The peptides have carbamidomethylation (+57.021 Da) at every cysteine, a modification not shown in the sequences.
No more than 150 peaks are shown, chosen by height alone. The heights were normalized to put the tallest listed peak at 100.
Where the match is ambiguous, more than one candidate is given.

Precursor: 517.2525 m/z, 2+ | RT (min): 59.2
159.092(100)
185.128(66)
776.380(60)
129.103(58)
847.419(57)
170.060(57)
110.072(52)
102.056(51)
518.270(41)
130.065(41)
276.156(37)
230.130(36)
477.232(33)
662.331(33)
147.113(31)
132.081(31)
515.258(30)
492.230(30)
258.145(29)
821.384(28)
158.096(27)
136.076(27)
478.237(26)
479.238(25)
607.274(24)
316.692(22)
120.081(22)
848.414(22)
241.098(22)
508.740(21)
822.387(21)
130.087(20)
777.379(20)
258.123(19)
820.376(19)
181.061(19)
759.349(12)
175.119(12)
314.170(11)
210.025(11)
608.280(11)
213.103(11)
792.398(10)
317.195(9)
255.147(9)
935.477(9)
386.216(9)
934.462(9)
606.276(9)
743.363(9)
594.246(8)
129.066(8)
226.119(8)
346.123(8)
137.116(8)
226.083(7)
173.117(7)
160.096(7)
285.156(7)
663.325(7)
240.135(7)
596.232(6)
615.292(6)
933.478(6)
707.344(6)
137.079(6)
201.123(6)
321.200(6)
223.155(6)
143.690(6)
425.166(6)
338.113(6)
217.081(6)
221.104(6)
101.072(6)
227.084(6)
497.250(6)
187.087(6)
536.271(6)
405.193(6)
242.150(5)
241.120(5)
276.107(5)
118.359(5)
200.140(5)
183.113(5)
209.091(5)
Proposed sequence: WANGLSEEK
Reliability: high
Also possible: nothing close
Calculated monoisotopic mass: 1032.4876 Da | Precursor error: +2.7 ppm | Intensity explained: 39% | From protein: Transmembrane protein 161A (TMEM161A, Q9NX61) | Neutral mass: 1032.490 Da | Order not fixed by the main ion series: G4-L5
Peak labels: 102.056 = immonium E, 129.103 = y1-H2O, 130.087 = y1-NH3, 147.113 = y1, 159.092 = immonium W, 160.096 = immonium W 13C, 230.130 = a2, 258.123 = b2, 258.145 = y2-H2O, 276.156 = y2, 285.156 = int. NGL, 346.123 = int. SEE, 405.193 = y3, 492.230 = y4, 508.740 = precursor-NH3++, 662.331 = y6, 759.349 = y7-NH3, 776.380 = y7, 777.379 = y7 13C, 847.419 = y8

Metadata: The origin of the sample is Homo sapiens. Proteolysis: trypsin. The method of fragmentation was HCD.